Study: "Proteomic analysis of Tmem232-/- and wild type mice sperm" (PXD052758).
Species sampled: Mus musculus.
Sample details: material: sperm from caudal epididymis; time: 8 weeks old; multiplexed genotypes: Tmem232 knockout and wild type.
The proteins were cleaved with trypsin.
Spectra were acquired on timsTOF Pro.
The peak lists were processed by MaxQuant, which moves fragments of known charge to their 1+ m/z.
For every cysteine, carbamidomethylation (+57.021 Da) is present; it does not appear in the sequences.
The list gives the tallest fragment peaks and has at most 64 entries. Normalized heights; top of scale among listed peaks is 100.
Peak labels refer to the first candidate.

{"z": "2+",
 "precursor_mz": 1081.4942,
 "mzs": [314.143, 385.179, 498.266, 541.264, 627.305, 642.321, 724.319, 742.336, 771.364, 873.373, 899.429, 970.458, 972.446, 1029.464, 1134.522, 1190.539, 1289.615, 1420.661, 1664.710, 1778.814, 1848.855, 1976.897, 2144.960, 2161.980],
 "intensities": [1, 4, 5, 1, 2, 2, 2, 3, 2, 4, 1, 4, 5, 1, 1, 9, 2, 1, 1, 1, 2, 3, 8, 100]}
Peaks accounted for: {"314.143": "b3", "385.179": "b4", "498.266": "b5", "541.264": "y4", "627.305": "b6", "642.321": "y5", "724.319": "b7-H2O", "742.336": "b7", "771.364": "y6", "873.373": "b8", "899.429": "y7", "970.458": "y8", "972.446": "b9", "1029.464": "b10", "1190.539": "y10", "1289.615": "y11", "1420.661": "y12", "1664.710": "y14", "1848.855": "y16", "1976.897": "y17", "2161.980": "precursor"}
Match: NAQAIEDMVGYAQETQHEK, probability 0.99
Chemical formula: C90H140N26O34S | Precursor error: -0.3 ppm | Backbone bonds with an ion: 14 of 18 | Protein match: 26S proteasome non-ATPase regulatory subunit 1 (Psmd1, Q3TXS7) | Position in protein: 525-543 | Organism: Mus musculus | Neutral mass: 2160.974 Da | Order taken from the database: N1-A2, Q16-K19